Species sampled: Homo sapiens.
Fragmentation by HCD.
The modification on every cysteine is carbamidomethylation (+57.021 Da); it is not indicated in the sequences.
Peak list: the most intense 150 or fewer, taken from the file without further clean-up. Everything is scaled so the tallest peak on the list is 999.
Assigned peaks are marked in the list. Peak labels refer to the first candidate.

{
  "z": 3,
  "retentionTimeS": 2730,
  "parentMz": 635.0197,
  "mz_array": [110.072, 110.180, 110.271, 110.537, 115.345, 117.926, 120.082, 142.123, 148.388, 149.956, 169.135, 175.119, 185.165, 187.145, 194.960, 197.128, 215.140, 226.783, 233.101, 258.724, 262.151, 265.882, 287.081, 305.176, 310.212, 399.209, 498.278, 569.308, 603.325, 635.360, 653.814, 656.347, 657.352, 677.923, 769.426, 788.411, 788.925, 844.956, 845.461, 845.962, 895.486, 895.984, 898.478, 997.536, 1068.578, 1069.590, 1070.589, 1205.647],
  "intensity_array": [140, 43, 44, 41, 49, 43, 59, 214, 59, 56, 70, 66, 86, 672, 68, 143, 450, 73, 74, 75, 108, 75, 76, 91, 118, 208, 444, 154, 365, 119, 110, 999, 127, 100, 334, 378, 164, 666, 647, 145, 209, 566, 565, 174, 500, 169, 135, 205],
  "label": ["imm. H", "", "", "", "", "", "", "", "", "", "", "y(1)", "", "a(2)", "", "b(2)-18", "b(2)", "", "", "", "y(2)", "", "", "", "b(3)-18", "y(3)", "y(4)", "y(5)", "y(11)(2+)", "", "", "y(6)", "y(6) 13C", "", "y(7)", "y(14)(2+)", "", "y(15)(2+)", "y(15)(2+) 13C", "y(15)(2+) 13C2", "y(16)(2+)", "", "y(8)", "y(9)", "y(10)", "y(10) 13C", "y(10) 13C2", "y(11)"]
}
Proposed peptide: LTLEQLHAVEISAVHSR (high)
Calculated monoisotopic mass: 1902.0323 Da; Precursor error: +2.6 ppm; Share of listed intensity explained: 78%; Protein match: Tudor-interacting repair regulator protein (NUDT16L1, Q9BRJ7); Location: 117-133; Species: Homo sapiens; Measured neutral mass: 1902.037 Da